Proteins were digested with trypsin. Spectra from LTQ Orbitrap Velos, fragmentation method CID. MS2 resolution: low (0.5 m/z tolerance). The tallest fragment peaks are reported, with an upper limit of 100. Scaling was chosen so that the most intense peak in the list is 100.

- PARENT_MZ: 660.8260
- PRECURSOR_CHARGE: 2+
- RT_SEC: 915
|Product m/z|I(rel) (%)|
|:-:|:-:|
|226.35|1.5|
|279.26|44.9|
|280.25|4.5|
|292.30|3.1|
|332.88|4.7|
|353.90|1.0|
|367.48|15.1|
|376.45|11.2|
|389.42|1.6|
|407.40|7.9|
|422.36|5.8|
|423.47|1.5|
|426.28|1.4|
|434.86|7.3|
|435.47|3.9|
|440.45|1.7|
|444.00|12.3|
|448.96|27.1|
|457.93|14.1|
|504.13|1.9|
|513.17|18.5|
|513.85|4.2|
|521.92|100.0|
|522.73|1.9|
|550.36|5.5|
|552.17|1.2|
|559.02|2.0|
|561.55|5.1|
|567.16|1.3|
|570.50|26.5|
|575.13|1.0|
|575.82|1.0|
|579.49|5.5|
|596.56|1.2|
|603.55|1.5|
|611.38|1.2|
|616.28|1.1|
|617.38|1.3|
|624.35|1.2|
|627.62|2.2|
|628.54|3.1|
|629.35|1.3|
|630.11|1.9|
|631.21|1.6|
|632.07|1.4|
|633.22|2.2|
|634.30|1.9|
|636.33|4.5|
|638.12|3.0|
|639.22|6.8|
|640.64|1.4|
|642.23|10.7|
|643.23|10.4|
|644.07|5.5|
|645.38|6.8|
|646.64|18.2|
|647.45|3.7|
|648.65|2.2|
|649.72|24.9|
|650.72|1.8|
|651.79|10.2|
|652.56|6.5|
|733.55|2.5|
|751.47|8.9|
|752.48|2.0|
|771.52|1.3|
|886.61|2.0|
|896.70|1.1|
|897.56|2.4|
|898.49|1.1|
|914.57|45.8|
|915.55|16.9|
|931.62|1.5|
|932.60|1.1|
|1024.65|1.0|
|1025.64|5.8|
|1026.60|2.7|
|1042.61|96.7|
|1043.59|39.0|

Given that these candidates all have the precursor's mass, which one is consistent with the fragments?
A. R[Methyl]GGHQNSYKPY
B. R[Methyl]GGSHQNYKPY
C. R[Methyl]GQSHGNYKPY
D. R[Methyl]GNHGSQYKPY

Best fit: A

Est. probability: 99%
What each peak is:
  279.26 y2
  367.48 b7-H2O++
  376.45 b7++
  407.40 y3
  422.36 b4
  423.47 b4 isotope
  448.96 b8-H2O++
  457.93 b8++
  521.92 b9++
  550.36 b5
  570.50 y4
  651.79 parent-H2O++
  733.55 b7-H2O
  751.47 b7
  752.48 b7 isotope
  897.56 b8-NH3
  898.49 b8-NH3 isotope
  914.57 b8
  915.55 b8 isotope
  1025.64 b9-NH3
  1026.60 b9-NH3 isotope
  1042.61 b9
  1043.59 b9 isotope